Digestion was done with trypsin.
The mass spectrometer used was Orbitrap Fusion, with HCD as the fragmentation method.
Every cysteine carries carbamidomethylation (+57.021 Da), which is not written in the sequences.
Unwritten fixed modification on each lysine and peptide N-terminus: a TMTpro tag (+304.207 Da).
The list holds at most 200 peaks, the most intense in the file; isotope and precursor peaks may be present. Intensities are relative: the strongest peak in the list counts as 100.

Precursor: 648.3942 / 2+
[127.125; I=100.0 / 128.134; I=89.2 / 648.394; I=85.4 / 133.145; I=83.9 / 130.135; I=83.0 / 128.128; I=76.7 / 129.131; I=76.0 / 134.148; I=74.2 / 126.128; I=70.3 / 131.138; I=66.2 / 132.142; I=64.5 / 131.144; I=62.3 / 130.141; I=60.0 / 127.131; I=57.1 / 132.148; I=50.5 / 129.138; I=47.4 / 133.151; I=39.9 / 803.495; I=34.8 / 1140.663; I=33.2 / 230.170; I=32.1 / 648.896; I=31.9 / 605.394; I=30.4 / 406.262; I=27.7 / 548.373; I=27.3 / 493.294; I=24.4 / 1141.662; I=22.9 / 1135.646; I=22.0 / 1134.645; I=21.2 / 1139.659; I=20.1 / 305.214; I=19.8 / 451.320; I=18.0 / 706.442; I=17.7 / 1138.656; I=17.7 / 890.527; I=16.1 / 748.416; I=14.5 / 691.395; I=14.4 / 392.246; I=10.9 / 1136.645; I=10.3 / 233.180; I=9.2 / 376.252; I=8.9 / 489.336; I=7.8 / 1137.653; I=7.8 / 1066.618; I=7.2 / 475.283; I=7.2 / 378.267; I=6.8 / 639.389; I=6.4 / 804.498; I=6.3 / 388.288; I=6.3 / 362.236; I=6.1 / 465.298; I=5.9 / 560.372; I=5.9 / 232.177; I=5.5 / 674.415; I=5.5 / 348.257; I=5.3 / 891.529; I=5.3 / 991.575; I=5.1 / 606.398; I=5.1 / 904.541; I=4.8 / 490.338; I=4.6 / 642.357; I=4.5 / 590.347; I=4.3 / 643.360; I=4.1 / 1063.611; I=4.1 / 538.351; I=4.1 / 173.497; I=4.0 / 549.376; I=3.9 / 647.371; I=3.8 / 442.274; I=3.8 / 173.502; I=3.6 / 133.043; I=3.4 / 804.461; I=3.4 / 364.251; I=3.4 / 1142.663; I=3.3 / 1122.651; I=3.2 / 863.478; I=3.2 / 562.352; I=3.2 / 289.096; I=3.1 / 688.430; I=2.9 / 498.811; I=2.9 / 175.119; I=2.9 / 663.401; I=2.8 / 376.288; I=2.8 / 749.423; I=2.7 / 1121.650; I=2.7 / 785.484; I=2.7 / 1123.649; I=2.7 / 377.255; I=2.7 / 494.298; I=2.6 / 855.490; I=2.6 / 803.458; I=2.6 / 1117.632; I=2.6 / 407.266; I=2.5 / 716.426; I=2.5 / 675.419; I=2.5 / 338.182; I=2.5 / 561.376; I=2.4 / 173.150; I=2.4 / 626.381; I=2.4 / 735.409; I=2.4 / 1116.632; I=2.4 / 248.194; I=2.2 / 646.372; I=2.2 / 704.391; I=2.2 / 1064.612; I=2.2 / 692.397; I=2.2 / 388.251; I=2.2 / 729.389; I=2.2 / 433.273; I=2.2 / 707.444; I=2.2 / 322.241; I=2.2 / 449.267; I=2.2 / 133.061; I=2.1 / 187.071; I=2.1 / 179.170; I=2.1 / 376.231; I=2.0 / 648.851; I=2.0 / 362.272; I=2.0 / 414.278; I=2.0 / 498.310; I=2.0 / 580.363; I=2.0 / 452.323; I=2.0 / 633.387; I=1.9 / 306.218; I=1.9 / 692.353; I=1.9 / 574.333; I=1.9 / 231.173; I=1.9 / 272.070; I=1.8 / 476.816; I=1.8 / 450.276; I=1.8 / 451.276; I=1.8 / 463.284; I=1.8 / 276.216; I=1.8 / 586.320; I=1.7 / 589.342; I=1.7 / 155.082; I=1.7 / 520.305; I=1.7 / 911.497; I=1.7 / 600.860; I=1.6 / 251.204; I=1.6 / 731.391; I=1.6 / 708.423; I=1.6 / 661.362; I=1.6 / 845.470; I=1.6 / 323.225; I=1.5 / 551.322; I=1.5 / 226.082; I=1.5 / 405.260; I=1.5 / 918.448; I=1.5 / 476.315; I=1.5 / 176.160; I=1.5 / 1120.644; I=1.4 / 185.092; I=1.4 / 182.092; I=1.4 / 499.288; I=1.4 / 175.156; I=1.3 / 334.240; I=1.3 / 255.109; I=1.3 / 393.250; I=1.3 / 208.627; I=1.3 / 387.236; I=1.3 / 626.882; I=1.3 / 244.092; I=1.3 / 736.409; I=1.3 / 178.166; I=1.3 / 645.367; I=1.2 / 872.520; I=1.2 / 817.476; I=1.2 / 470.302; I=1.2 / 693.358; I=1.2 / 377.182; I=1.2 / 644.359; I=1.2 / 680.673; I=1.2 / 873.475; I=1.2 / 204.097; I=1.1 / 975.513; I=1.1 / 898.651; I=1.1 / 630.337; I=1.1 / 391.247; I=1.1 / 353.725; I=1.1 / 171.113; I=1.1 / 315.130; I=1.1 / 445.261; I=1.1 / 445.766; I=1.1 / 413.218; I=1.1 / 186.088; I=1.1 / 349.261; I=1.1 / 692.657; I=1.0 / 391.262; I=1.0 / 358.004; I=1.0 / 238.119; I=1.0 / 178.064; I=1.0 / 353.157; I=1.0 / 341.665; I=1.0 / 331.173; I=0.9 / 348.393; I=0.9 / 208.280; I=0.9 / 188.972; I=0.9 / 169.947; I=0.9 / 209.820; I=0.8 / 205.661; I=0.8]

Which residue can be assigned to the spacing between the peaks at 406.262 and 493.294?
Gap 87.032: serine (S), residue mass 87.032.

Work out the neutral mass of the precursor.
1294.774 Da, the result of (m/z minus 1.00728) times 2.

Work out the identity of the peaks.
y1 +K at 451.320; y2 +P at 548.373; y3 +G at 605.394; y4 +T at 706.442; y4++ at 353.725; y5 +P at 803.495; y6 +S at 890.527; b1 +T at 406.262; b2 +S at 493.294; b3 +P at 590.347; b4 +T at 691.395; b5 +G at 748.416; b6 +P at 845.470; y4-H2O at 688.430; y5-H2O at 785.484; y6-H2O at 872.520; b2-H2O at 475.283; a1 at 378.267; a2 at 465.298; a3 at 562.352; a4 at 663.401; a6 at 817.476; precursor-H2O++ at 639.389; precursor++ at 648.394; int GP at 155.082; int SP at 185.092; tag ion at 305.214; tag reporter at 126.128; tag reporter at 127.125; tag reporter at 127.131; tag reporter at 128.128; tag reporter at 128.134; tag reporter at 129.131; tag reporter at 129.138; tag reporter at 130.135; tag reporter at 130.141; tag reporter at 131.138; tag reporter at 131.144; tag reporter at 132.142; tag reporter at 132.148; tag reporter at 133.145; tag reporter at 133.151; tag reporter at 134.148; tag ion 13C at 306.218; b1 13C at 407.266; y1 13C at 452.323; b2 13C at 494.298; y2 13C at 549.376; y3 13C at 606.398; precursor++ 13C at 648.896; b4 13C at 692.397; y4 13C at 707.444; b5 13C at 749.423; y5 13C at 804.498; y6 13C at 891.529

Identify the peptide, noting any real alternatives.
TSPTGPK
Estimated probability: 0.99

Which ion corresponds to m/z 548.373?
m/z 548.373 is due to y2, that is, the last 2 residues (PK), charge 1+.